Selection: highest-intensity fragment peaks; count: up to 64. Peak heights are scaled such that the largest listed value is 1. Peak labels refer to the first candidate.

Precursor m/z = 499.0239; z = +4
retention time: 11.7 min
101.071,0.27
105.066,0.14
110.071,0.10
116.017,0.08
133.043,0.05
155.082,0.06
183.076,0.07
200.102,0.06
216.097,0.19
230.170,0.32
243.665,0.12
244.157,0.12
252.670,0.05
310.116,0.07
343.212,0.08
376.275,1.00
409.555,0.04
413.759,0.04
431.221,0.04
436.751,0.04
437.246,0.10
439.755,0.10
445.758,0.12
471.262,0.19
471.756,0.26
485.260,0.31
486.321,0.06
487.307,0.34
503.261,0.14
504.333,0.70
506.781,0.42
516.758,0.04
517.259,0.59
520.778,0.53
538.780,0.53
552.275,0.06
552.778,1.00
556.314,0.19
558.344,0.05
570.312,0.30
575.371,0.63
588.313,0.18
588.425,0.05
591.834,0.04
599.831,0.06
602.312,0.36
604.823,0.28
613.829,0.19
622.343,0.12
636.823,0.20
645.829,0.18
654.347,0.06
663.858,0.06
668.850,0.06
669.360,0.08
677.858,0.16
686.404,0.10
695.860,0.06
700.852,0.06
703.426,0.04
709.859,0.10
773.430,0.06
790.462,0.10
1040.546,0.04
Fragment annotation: 376.28 (y1 +K(+229.16)) | 504.33 (y2 +Q) | 252.67 (y2 2+) | 575.37 (y3 +A) | 703.43 (y4 +Q) | 790.46 (y5 +S) | 437.25 (b6 2+) | 517.26 (b7 2+ +C(+57.02)) | 552.78 (b8 2+ +A) | 602.31 (b9 2+ +V) | 645.83 (b10 2+ +S) | 709.86 (b11 2+ +Q) | 486.32 (y2-H2O) | 487.31 (y2-NH3) | 244.16 (y2-NH3 2+) | 558.34 (y3-NH3) | 686.40 (y4-NH3) | 773.43 (y5-NH3) | 436.75 (y6-NH3 2+) | 1040.55 (b8-CH4SO) | 636.82 (b10-H2O 2+) | 700.85 (b11-H2O 2+) | 155.08 (internal-PG) | 200.10 (internal-QA) | 216.10 (internal-SQ) | 101.07 (Imm-Q) | 133.04 (Imm-C(cam)) | 230.17 (intact tag)
Assignment: (+229.16)-M(+15.99)RPGVSC(+57.02)AVSQAQK(+229.16) (confident, 99%)
Chemical formula: C77[13C]8H147N23[15N]2O25S2; Calculated mass: 1992.0650 Da; Matched intensity: 56%; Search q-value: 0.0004; Source protein: Large ribosomal subunit protein uL6 (RPL9, A0A1D5NVI1); Organism: Gallus gallus; Precursor neutral mass: 1992.066 Da

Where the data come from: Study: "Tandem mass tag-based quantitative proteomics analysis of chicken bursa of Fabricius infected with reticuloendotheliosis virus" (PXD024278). The material is from Gallus gallus. Recorded for this sample: strain: specific-pathogen-free chicken; material: bursa of Fabricius; fraction: 5. Proteolysis: trypsin. Spectra from Q Exactive Plus, fragmentation method HCD.